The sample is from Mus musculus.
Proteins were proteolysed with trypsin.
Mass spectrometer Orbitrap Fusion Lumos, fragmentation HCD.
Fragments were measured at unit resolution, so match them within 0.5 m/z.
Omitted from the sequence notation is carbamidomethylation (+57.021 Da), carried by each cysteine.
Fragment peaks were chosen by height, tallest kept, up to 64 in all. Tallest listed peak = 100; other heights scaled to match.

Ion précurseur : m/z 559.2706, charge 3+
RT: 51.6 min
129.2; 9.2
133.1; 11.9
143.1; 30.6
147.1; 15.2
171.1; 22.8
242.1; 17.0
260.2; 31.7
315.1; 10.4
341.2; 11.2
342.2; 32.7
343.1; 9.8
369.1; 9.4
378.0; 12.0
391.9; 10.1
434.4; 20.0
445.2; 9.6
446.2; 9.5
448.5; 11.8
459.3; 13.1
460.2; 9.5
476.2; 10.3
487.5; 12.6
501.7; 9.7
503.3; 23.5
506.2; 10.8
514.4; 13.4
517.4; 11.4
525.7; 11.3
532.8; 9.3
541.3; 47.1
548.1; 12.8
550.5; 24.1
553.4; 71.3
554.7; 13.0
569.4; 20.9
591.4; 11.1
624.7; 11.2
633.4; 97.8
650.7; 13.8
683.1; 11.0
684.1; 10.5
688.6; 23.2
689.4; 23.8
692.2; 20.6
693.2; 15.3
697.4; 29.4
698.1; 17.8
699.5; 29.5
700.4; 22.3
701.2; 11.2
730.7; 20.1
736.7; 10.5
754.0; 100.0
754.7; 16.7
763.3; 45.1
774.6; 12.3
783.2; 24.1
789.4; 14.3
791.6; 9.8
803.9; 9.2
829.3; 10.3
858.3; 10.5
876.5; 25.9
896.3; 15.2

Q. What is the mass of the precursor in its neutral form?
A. First m/z − 1.00728, then × 3: 1674.790 Da.

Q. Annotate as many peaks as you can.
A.
* 147.1 = y1
* 260.2 = y2
* 476.2 = y4
* 692.2 = y6
* 763.3 = y7
* 876.5 = y8
* 730.7 = y13²⁺
* 774.6 = y14²⁺
* 242.1 = y2-H2O
* 591.4 = y5 or y11-H2O²⁺
* 553.4 = parent-H2O³⁺

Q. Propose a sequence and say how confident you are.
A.
- QSCTSHVLATDTDIK [0.99]